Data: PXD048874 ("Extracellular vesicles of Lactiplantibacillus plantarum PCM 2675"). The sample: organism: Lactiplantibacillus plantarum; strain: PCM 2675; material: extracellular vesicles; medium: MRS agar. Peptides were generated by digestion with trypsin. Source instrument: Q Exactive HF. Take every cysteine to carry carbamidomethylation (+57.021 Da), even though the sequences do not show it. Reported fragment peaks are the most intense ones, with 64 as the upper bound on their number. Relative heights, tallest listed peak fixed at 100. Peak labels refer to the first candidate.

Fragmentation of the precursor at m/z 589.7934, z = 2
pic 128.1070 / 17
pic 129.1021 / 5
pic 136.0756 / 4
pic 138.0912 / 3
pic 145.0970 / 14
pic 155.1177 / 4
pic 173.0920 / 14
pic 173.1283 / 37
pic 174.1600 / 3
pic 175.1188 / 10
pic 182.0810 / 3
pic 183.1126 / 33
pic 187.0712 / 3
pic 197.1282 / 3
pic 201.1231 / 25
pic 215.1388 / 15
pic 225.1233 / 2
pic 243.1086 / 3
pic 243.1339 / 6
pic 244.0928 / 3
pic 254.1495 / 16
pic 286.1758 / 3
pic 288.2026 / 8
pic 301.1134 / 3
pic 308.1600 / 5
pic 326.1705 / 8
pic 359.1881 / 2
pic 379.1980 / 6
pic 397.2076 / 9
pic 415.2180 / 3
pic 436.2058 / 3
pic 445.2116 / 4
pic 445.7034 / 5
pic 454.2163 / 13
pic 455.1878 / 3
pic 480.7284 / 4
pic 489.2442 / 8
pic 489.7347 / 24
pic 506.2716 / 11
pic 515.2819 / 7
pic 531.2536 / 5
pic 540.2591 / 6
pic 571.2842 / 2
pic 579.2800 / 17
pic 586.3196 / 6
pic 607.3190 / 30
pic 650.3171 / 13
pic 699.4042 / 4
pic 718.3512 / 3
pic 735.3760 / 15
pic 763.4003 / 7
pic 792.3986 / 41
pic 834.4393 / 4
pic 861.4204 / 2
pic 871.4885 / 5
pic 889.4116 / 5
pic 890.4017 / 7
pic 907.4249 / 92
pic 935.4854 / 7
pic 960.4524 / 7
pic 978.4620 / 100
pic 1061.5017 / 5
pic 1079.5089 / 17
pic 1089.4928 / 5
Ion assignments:
175.1188: y1+
288.2026: y2+
506.2716: y3+
607.3190: y4+
735.3760: y5+
792.3986: y6+
907.4249: y7+
454.2163: y7++
978.4620: y8+
489.7347: y8++
1079.5089: y9+
540.2591: y9++
201.1231: b2+
489.2442: y3-NH3+
718.3512: y5-NH3+
359.1881: y5-H2O++
889.4116: y7-H2O+
890.4017: y7-NH3+
445.2116: y7-H2O++
445.7034: y7-NH3++
960.4524: y8-H2O+
480.7284: y8-H2O++
1061.5017: y9-H2O+
531.2536: y9-H2O++
183.1126: b2-H2O+
254.1495: b3-H2O+
173.1283: a2+
145.0970: int. TA-CO
173.0920: int. TA
187.0712: int. AD
244.0928: int. ADG
301.1134: int. DGQ
Possible peptides:
1) VTADGQTW[+31.9898]LR [90%]
Mods: dioxidation on W8
Elemental formula: C50H79N15O18
Monoisotopic mass: 1177.5728 Da
Error: -0.4 ppm
Bond coverage: 9 of 9
Measured neutral mass: 1177.572 Da
Stretches of unproven order: none